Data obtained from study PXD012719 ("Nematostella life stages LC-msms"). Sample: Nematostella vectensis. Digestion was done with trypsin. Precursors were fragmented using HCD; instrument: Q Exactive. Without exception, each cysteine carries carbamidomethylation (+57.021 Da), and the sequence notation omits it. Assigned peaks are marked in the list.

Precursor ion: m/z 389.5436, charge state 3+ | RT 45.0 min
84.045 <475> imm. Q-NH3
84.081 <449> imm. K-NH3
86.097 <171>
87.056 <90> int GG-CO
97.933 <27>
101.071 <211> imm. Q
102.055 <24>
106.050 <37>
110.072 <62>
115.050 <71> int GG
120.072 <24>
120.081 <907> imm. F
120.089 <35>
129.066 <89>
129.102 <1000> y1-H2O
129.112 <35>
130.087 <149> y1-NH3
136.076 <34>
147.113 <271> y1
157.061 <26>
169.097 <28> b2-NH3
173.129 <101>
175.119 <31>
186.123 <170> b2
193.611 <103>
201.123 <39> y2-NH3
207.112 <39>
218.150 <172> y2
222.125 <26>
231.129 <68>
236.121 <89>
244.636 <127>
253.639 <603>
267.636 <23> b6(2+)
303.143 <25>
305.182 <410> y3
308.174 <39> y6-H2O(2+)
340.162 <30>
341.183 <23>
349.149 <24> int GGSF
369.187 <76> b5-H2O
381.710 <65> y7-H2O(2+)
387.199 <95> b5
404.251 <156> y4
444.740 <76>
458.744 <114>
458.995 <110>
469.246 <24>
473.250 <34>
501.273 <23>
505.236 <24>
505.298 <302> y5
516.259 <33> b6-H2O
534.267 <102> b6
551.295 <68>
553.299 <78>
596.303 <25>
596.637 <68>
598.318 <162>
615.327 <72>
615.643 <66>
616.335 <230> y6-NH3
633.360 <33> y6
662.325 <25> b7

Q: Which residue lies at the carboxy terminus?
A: Lysine, i.e. K.

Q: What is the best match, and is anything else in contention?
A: GKGGSFQTVSAK
Probability correct: 99%
Lower-ranked matches: none

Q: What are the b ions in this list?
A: b2, b5, b6 and b7.

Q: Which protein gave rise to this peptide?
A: Myosin motor domain-containing protein (NEMVEDRAFT_v1g4553, A7RUF9), residues 108 to 119.